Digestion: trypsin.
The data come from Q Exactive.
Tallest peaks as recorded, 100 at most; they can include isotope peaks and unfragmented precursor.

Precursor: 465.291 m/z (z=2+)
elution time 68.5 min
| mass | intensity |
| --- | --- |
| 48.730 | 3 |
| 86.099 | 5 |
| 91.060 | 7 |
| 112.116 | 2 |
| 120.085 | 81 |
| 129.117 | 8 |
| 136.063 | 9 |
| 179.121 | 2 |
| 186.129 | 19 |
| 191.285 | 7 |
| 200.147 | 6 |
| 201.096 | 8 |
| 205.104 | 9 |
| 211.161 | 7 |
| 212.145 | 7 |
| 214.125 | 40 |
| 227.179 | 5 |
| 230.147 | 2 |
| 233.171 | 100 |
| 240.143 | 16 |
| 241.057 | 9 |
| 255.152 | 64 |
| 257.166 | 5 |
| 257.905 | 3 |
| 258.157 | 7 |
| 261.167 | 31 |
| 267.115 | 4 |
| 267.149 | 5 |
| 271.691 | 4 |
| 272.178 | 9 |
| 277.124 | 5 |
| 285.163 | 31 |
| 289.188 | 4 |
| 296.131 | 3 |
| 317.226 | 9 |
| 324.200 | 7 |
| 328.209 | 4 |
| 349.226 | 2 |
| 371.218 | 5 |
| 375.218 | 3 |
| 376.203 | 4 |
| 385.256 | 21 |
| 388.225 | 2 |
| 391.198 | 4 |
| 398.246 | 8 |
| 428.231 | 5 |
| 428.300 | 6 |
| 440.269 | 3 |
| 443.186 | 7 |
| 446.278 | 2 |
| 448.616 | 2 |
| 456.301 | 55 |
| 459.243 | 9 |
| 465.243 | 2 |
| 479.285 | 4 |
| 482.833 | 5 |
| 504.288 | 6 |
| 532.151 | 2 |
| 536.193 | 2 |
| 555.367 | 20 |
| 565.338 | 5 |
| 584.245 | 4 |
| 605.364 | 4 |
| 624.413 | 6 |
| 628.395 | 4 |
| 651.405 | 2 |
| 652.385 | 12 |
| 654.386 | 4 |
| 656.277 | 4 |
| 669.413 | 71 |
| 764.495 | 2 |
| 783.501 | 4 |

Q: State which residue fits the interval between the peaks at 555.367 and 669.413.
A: The separation is 114.046, consistent with asparagine (N) at residue mass 114.043.

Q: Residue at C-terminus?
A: Arginine, i.e. R.

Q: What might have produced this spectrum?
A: {"FINVALPR": 0.99}

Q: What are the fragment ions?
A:
- 272.178: y2
- 385.256: y3
- 456.301: y4
- 555.367: y5
- 669.413: y6
- 261.167: b2
- 375.218: b3
- 255.152: y2-NH3
- 652.385: y6-NH3
- 120.085: a1
- 233.171: a2
- 186.129: int(NV-CO)
- 214.125: int(NV)
- 285.163: int(NVA)
- 398.246: int(INVA)
- 86.099: Imm-L/I
- 129.117: Imm-R

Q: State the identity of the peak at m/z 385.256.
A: That peak, m/z 385.256, is y3: the last 3 residues (LPR), charge 1+.

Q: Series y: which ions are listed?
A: y2, y3, y4, y5 and y6.

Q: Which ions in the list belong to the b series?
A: b2 and b3.